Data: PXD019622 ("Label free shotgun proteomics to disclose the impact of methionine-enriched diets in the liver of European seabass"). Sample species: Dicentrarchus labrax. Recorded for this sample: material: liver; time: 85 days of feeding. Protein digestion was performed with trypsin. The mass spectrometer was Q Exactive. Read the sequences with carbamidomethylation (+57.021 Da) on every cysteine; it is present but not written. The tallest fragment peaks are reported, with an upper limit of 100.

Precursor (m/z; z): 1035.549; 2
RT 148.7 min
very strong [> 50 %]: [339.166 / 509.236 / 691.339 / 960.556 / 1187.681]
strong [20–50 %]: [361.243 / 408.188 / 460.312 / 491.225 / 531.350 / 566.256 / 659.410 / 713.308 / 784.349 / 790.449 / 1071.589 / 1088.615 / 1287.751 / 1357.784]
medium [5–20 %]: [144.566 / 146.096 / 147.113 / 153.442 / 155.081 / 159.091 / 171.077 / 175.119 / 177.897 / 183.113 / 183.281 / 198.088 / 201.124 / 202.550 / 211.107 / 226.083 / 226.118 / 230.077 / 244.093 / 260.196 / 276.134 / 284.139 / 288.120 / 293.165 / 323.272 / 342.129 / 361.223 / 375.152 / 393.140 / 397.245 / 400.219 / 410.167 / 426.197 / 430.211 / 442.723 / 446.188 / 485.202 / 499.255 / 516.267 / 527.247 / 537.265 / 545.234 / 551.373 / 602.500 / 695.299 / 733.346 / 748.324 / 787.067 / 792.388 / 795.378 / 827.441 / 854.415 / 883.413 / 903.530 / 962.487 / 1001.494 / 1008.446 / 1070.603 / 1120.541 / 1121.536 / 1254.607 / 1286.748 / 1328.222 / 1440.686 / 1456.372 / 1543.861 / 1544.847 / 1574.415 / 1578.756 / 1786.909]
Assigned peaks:
147.113,y1
260.196,y2
361.243,y3
460.312,y4
531.350,y5
659.410,y7
790.449,y8
903.530,y9
960.556,y10
1088.615,y11
1187.681,y12
1286.748,y13
1357.784,y14
1543.861,y16
211.107,b2
339.166,b3
426.197,b4
527.247,b5
713.308,b7
784.349,b8
883.413,b9
1070.603,y11-H2O
1071.589,y11-NH3
408.188,b4-H2O
509.236,b5-H2O
566.256,b6-H2O
695.299,b7-H2O
183.113,a2
201.124,int VT
288.120,int TGE
375.152,int STGE
430.211,int QGLM
1287.751,y13 13C
Best match: (-17.03)-QVQSTGEAVVQGLMGAAVTLK
Conf.: 0.99
Runners-up: none close
Modifications: cyclisation to pyroglutamate on the N-terminus
Matched intensity: 59%
Cleavages seen: 17 of 20
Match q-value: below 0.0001
Protein: Ubiquinone biosynthesis protein (coq9, A0A8C4GNW8)
Position in protein: 309-329
Organism: Dicentrarchus labrax
Precursor neutral mass: 2069.083 Da
Residues whose order the peaks leave open: Q1-V2, G6-E7, G15-A16